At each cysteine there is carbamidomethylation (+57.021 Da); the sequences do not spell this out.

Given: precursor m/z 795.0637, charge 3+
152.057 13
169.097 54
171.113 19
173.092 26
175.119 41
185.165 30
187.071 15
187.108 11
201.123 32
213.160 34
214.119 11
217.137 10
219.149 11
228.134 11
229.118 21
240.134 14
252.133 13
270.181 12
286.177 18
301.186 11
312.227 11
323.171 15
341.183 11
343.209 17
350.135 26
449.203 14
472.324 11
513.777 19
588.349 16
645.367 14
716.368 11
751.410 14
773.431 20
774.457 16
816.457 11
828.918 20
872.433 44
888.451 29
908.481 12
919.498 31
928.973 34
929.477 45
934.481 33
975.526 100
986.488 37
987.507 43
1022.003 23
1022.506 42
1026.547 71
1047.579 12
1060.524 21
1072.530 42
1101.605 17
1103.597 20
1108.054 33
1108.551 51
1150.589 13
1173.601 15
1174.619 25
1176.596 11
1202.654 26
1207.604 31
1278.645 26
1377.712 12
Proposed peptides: {"APATADLSGNQFGTGRDLFAAFR": "90%"}
Calculated mass: 2382.1717 Da
Bonds covered: 8 of 22
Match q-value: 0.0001
Protein match: Phosphogluconate dehydratase (edd, Q5LP20)
Location: 564-586
Protein's organism: Ruegeria pomeroyi
Ions assigned: 175.12: y_1; 828.92: y_15++; 872.43: y_16++; 928.97: y_17++; 986.49: y_18++; 1022.00: y_19++; 1072.53: y_20++; 1108.05: y_21++; 169.10: b_2; 240.13: b_3; 341.18: b_4; 323.17: b_4-H2O; 1022.51: b_21-H2O++; 929.48: y_17++ isotope; 1108.55: y_21++ isotope
Likely co-fragmented peptide: VGLFAQPGAYDALIR (2+), giving 270.18: b_3; 472.32: y_4; 975.53: y_9; 1174.62: y_11

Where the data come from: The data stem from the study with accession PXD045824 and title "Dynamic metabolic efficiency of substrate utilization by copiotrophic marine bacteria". The study covers Alteromonas macleodii and Ruegeria pomeroyi DSS-3. Experimental condition: strain: DSS-3; material: cells; medium: glucose + acetate. Enzyme used for proteolysis: trypsin. Mass spectrometer used: Orbitrap Fusion.